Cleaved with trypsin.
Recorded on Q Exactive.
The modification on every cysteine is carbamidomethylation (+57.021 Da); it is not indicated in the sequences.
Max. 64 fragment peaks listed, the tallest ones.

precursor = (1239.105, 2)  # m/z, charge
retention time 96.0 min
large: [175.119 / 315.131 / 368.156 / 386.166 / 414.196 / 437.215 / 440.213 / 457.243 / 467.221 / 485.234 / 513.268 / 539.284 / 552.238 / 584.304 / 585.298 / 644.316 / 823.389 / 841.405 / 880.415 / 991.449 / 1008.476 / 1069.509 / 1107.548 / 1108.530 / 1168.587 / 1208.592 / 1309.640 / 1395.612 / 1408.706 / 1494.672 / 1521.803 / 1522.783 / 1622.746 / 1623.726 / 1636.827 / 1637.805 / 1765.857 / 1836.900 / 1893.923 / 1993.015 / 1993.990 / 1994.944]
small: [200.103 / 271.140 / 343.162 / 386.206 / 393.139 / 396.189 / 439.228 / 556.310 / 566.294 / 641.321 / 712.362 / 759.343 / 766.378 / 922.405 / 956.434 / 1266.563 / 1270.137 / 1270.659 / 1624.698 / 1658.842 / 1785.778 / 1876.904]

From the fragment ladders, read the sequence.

The precursor is at m/z 1239.105, its charge is 2+, and its neutral mass is 2476.195 Da.

Stepping through the y ions from the C-terminus, beginning from water plus a proton (19.018):
y1 175.119: +156.101 = R
y3 437.215: +262.096 = a gap that may be D + F, or M + M (this step gives no order)
y4 552.238: +115.023 = D
y6 766.378: +214.140 = a gap that may be L/I + T (this step gives no order)
y7 823.389: +57.011 = G
y8 880.415: +57.026 = G
y9 1008.476: +128.061 = Q
y10 1107.548: +99.072 = V
y11 1208.592: +101.044 = T
y12 1309.640: +101.048 = T
y13 1408.706: +99.066 = V
y14 1521.803: +113.097 = L/I
y15 1636.827: +115.024 = D
y16 1765.857: +129.030 = E
y17 1836.900: +71.043 = A
y18 1893.923: +57.023 = G
Between the last y ion and the whole peptide (MH+): 583.28 = an open gap

b-ion series, N-terminus onward, starting at 1.007 (a proton):
b 200.103: +199.096 = a gap that may be A + Q (this step gives no order)
b 271.140: +71.037 = A
b 386.166: +115.026 = D
b 485.234: +99.068 = V
b 584.304: +99.070 = V
b 641.321: +57.017 = G
b 712.362: +71.041 = A
b 841.405: +129.043 = E
b 956.434: +115.029 = D
b 1069.509: +113.075 = L/I
b 1168.587: +99.078 = V

These singly charged ions give only part of the sequence: <199.096>ADVVGAEDLVTTVQGG<214.140>D<262.096>R. Each L may be isoleucine.

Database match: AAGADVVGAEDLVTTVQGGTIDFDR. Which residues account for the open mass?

199.096 Da is AAG, whose residues add up to 199.096.
214.140 Da is TI, whose residues add up to 214.132.
262.096 Da is FD, whose residues add up to 262.095.
Total: 2476.208 Da calculated, 2476.195 Da from the precursor.

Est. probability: 99%
Ion assignments:
175.119	y1
437.215	y3
552.238	y4
766.378	y6
823.389	y7
880.415	y8
1008.476	y9
1107.548	y10
1208.592	y11
1309.640	y12
1408.706	y13
1521.803	y14
1636.827	y15
1765.857	y16
1836.900	y17
1893.923	y18
200.103	b3
271.140	b4
386.166	b5
485.234	b6
584.304	b7
641.321	b8
712.362	b9
841.405	b10
956.434	b11
1069.509	b12
1168.587	b13
991.449	y9-NH3
1876.904	y18-NH3
368.156	b5-H2O
467.221	b6-H2O
566.294	b7-H2O
1637.805	b18-NH3
457.243	a6
556.310	a7
315.131	AGAD internal
343.162	GADV internal
386.206	TVQG internal